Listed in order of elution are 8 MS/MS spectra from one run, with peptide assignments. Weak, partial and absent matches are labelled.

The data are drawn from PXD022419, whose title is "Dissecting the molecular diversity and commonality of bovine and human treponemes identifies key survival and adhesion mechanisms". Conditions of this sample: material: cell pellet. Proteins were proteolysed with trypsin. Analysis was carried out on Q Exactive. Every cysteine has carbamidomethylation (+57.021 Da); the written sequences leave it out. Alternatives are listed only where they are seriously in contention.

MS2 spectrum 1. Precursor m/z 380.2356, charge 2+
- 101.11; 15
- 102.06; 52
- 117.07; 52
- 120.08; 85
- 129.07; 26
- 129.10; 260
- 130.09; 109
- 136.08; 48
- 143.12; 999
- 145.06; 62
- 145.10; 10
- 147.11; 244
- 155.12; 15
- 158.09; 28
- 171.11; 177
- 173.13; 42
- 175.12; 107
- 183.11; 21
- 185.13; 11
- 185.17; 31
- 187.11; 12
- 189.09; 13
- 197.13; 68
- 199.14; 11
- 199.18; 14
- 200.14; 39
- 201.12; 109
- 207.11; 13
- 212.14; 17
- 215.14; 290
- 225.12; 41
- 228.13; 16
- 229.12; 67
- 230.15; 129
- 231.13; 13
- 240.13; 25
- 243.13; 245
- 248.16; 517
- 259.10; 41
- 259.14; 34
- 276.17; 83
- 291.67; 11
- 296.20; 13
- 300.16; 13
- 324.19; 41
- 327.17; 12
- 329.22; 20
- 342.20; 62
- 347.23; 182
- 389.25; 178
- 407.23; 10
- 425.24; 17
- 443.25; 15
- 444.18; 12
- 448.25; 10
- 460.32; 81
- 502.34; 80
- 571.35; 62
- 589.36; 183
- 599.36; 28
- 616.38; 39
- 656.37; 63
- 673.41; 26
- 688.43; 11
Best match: AVEIVTK (almost certain, 99%)
Peak annotations: 143.12 -> a2, 248.16 -> y2, 215.14 -> internal-EI-CO, 129.10 -> y1-H2O, 243.13 -> internal-EI, 147.11 -> y1, 589.36 -> y5, 347.23 -> y3, 171.11 -> b2, 230.15 -> y2-H2O, 130.09 -> y1-NH3, 201.12 -> internal-VT, 460.32 -> y4, 229.12 -> internal-VE, 571.35 -> y5-H2O, 342.20 -> internal-VEI, 102.06 -> imm E, 173.13 -> internal-VT-CO, 225.12 -> internal-EI-H2O, 324.19 -> internal-VEI-H2O, 183.11 -> internal-VT-H2O, 329.22 -> y3-H2O, 443.25 -> internal-EIVT, 101.11 -> imm K, 300.16 -> b3, 231.13 -> y2-NH3, 688.43 -> y6
Probably mixed in: SGNILTR, 2+, precursor 380.72. Ions: 145.06 -> b2, 175.12 -> y1, 259.10 -> b3, 276.17 -> y2, 389.25 -> y3, 502.34 -> y4, 616.38 -> y5

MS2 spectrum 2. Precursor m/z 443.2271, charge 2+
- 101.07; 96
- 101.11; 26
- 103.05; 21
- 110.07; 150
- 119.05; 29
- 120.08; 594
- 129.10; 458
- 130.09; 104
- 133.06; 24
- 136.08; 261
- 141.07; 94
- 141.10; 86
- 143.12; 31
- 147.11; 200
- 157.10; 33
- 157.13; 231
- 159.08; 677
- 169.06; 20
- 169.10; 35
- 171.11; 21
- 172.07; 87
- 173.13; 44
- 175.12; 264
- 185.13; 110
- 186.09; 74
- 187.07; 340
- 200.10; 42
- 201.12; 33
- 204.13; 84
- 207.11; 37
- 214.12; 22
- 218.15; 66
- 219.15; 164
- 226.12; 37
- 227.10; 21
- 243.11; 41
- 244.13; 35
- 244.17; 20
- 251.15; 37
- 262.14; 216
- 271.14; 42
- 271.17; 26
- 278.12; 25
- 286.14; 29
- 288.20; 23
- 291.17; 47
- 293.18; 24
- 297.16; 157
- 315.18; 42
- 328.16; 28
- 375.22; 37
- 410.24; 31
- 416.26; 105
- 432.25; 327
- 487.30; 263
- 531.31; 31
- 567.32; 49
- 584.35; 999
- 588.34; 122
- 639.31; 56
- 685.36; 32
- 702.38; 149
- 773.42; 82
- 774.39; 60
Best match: DADPAQLR (almost certain, 99%)
Peak annotations: 584.35 -> y5, 159.08 -> a2, 187.07 -> b2, 175.12 -> y1, 487.30 -> y4, 297.16 -> internal-PAQ, 416.26 -> y3, 101.07 -> imm Q, 567.32 -> y5-NH3, 410.24 -> internal-PAQL, 271.17 -> y2-NH3, 288.20 -> y2, 169.06 -> b2-H2O
Probably mixed in: IANGVGLDK, 2+, precursor 443.76. Ions: 147.11 -> y1, 185.13 -> b2, 262.14 -> y2, 375.22 -> y3, 432.25 -> y4, 588.34 -> y6, 702.38 -> y7, 773.42 -> y8

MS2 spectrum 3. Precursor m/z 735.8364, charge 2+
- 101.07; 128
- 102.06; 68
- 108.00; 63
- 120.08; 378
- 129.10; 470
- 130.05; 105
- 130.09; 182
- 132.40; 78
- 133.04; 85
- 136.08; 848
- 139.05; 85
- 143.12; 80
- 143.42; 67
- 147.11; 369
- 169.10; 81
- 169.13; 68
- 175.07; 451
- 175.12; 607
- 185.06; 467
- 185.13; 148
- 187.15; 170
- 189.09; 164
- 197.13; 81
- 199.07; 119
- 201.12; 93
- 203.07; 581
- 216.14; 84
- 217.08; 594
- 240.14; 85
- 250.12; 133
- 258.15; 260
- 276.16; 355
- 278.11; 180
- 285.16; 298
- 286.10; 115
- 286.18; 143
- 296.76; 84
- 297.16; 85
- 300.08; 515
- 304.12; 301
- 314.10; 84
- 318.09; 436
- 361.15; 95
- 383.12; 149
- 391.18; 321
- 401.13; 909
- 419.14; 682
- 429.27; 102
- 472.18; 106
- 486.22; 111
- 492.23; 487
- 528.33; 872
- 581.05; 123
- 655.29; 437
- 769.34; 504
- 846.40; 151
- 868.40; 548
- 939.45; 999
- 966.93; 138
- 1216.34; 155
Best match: DSDTIAVNYTDEK (almost certain, 99%)
Peak annotations: 939.45 -> y8, 401.13 -> b4-H2O, 136.08 -> imm Y, 419.14 -> b4, 217.08 -> internal-DT, 203.07 -> b2, 868.40 -> y7, 300.08 -> b3-H2O, 769.34 -> y6, 492.23 -> y4, 129.10 -> y1-H2O, 185.06 -> b2-H2O, 175.07 -> a2, 655.29 -> y5, 318.09 -> b3, 147.11 -> y1, 276.16 -> y2, 391.18 -> y3, 304.12 -> internal-SDT, 285.16 -> internal-AVN, 258.15 -> y2-H2O, 130.09 -> y1-NH3, 278.11 -> internal-NY, 189.09 -> internal-DT-CO, 185.13 -> internal-IA, 286.18 -> internal-TIA, 250.12 -> internal-NY-CO, 199.07 -> internal-DT-H2O, 286.10 -> internal-SDT-H2O, 102.06 -> imm E

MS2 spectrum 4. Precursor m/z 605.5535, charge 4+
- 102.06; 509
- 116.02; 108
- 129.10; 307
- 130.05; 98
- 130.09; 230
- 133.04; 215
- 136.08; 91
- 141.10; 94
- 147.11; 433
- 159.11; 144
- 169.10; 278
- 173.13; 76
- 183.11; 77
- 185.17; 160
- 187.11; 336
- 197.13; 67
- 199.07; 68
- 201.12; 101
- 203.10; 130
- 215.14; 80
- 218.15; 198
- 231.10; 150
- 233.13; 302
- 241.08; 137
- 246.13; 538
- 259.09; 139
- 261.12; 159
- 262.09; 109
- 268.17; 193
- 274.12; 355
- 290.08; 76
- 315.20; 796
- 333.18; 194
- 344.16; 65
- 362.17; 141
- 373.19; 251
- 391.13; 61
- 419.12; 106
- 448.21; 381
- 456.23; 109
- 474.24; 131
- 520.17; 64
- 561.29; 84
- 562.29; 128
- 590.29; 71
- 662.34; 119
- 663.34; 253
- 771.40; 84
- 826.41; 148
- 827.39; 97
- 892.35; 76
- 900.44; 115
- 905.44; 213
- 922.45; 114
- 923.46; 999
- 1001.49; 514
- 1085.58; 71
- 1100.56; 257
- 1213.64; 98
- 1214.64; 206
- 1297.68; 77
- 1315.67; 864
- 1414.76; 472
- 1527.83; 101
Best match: CIVTCEELVTEEEIRKDPAK (almost certain, 99%)
Peak annotations: 315.20 -> y3, 246.13 -> a2, 102.06 -> imm E, 1414.76 -> y12, 147.11 -> y1, 274.12 -> b2, 129.10 -> y1-H2O, 373.19 -> b3, 130.09 -> y1-NH3, 133.04 -> a1, 1214.64 -> y10, 218.15 -> y2, 474.24 -> b4, 456.23 -> b4-H2O, 419.12 -> internal-CEE, 1527.83 -> y13, 201.12 -> y2-NH3, 1297.68 -> y11-H2O, 892.35 -> b7, 520.17 -> internal-TCEE, 391.13 -> internal-TCE

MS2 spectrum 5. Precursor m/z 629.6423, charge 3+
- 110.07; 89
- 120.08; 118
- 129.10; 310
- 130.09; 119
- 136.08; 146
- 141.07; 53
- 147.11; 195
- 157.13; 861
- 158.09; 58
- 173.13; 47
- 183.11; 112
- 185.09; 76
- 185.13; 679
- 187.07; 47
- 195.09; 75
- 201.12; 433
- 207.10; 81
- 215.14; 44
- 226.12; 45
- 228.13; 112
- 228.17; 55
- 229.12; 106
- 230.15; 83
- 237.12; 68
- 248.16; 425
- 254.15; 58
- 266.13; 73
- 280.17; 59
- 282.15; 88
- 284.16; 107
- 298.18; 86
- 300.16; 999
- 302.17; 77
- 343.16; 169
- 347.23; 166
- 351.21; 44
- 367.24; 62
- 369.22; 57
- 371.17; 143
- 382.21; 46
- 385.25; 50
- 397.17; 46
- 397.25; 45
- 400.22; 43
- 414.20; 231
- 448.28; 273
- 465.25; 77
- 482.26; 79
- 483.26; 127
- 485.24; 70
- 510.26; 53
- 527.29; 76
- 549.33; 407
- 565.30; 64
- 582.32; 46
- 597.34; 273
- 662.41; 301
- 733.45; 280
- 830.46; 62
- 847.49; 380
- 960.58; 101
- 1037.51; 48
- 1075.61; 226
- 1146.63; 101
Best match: GHAIEAASLTGMFGAKDNP (about even, 55%)
Peak annotations: 120.08 -> imm F, 110.07 -> imm H, 195.09 -> b2, 266.13 -> b3, 237.12 -> y4²⁺
Probably mixed in: LADLNALTTVTK, 2+, precursor 630.37. Ions: 147.11 -> y1, 185.13 -> b2, 248.16 -> y2, 300.16 -> b3, 347.23 -> y3, 448.28 -> y4, 549.33 -> y5, 662.41 -> y6, 733.45 -> y7, 847.49 -> y8, 960.58 -> y9, 1075.61 -> y10

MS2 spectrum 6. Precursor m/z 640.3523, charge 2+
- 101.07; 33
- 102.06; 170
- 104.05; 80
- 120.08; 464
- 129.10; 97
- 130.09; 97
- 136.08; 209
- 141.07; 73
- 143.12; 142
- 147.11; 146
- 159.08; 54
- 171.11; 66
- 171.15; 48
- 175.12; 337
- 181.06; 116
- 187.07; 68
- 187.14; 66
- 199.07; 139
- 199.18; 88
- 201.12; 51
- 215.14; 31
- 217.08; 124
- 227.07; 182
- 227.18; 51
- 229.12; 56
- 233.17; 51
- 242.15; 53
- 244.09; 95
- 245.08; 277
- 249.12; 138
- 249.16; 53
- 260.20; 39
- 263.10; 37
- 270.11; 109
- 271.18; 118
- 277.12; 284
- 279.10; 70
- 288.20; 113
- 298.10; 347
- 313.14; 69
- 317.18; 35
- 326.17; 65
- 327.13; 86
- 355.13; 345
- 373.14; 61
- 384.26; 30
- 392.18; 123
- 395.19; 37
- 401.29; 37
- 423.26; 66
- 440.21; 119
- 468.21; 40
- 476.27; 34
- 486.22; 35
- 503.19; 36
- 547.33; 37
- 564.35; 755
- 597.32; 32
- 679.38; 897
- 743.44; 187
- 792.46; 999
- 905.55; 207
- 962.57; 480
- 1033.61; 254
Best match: FELFPLDSLAK (highly likely, 90%)
Peak annotations: 120.08 -> imm F, 277.12 -> b2, 743.44 -> y7, 102.06 -> imm E, 147.11 -> y1, 249.12 -> a2, 129.10 -> y1-H2O, 130.09 -> y1-NH3, 201.12 -> y2-NH3
Probably mixed in: EDAGLIDYLLR, 2+, precursor 639.34. Ions: 175.12 -> y1, 245.08 -> b2, 288.20 -> y2, 373.14 -> b4, 401.29 -> y3, 486.22 -> b5, 564.35 -> y4, 679.38 -> y5, 792.46 -> y6, 905.55 -> y7, 962.57 -> y8, 1033.61 -> y9

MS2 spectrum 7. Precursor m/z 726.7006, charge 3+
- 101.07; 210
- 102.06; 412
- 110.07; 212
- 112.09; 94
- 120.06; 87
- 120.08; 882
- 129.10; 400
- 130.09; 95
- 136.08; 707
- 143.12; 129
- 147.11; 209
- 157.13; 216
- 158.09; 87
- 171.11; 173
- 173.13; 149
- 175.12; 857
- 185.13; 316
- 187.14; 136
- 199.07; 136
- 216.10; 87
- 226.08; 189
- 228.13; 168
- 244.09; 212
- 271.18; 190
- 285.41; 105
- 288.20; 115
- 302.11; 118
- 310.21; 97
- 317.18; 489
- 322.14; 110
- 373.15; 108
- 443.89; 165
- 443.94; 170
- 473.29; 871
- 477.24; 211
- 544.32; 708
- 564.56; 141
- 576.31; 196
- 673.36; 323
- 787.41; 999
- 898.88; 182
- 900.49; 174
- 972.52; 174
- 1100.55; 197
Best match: LATTGYWDAVEALNEAGGAIR (highly likely, 90%)
Peak annotations: 787.41 -> y8, 473.29 -> y5, 175.12 -> y1, 544.32 -> y6, 136.08 -> imm Y, 102.06 -> imm E, 673.36 -> y7, 185.13 -> b2, 157.13 -> a2, 244.09 -> internal-NE, 271.18 -> y2-NH3, 226.08 -> internal-NE-H2O, 900.49 -> y9, 171.11 -> internal-AV, 228.13 -> internal-LN, 143.12 -> internal-AV-CO, 302.11 -> internal-WD, 288.20 -> y2, 322.14 -> internal-TGY, 373.15 -> internal-WDA, 112.09 -> imm R-NH3, 216.10 -> internal-NE-CO, 158.09 -> y1-NH3

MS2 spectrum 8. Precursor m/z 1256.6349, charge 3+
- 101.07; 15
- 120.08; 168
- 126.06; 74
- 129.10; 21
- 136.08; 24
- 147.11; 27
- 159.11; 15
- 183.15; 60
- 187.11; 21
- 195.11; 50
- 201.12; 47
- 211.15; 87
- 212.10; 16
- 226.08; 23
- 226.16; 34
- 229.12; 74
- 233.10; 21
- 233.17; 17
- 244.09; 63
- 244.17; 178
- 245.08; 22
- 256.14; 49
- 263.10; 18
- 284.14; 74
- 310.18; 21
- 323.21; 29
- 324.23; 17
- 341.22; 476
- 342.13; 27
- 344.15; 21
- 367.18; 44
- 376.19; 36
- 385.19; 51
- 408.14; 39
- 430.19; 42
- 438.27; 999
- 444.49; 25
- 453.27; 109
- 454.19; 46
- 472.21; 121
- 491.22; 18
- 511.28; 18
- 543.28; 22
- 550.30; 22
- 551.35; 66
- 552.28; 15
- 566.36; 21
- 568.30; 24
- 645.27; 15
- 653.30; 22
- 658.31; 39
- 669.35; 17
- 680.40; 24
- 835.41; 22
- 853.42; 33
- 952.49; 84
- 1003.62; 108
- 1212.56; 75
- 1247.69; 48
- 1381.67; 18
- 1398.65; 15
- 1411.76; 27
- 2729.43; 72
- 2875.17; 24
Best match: EMPWTGPNSLVSVQDLDFIVEYDEPLIELPPPK (highly likely, 90%)
Peak annotations: 438.27 -> y4, 341.22 -> y3, 244.17 -> y2, 120.08 -> imm F, 472.21 -> internal-QDLD, 453.27 -> internal-EPLI, 1003.62 -> y9, 211.15 -> internal-PL, 1212.56 -> b11, 284.14 -> internal-PW, 229.12 -> internal-DL, 551.35 -> y5, 244.09 -> internal-QD, 183.15 -> internal-PL-CO, 385.19 -> internal-PWT, 195.11 -> internal-PP, 256.14 -> internal-PW-CO, 1247.69 -> y11, 201.12 -> internal-SL, 367.18 -> internal-PWT-H2O, 430.19 -> internal-SVQD, 408.14 -> internal-EYD, 376.19 -> internal-LDF, 226.16 -> y2-H2O, 323.21 -> y3-H2O, 342.13 -> internal-DEP, 147.11 -> y1, 680.40 -> y6, 136.08 -> imm Y, 245.08 -> internal-DE, 187.11 -> internal-VS, 233.10 -> a2, 129.10 -> y1-H2O, 344.15 -> internal-DLD, 263.10 -> internal-DF, 511.28 -> internal-PNSLV, 324.23 -> internal-PLI, 212.10 -> internal-PN, 645.27 -> b5, 159.11 -> internal-VS-CO, 101.07 -> imm Q